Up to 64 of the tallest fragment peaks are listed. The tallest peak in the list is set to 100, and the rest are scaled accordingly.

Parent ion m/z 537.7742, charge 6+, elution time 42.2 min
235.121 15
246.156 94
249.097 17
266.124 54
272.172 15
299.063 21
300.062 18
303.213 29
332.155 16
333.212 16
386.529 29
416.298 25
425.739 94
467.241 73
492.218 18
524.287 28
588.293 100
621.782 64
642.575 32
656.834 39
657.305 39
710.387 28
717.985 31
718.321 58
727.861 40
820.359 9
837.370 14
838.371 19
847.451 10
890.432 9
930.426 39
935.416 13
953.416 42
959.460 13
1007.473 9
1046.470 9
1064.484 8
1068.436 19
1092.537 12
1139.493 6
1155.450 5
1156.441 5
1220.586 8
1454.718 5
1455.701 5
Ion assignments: 524.287 -> y_4, 710.387 -> y_6, 847.451 -> y_7, 1092.537 -> y_10, 1220.586 -> y_11, 1454.718 -> y_13, 727.861 -> y_13^2, 266.124 -> b_2, 492.218 -> b_4, 1007.473 -> b_9, 1064.484 -> b_10, 249.097 -> b_2-17, 1046.470 -> b_10-18, 588.293 -> b_11-17^2
Possible identities: {"HQPESESLVGKIPDHLPHQSASHSVTTFR": 0.90}
Mods: none | Molecular formula: C140H217N43O45 | Precursor error: +0.1 ppm | Bond coverage: 10 of 28 | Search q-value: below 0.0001 | Source protein: Probable JmjC domain-containing histone demethylation protein 2C (Jmjd1c, Q69ZK6) | Protein positions: 963-991 | Protein's organism: Mus musculus | Order not shown by the fragments: H1-Q2, P3-E4, S5-V9, K11-L16, P17-H18, S20-S22, S24-V25, T26-R29

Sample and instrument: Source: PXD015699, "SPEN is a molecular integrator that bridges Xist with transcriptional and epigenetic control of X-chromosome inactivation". The sample material stems from Mus musculus. Proteins were digested with trypsin. Fragment spectra were generated by HCD and measured on Q Exactive HF-X.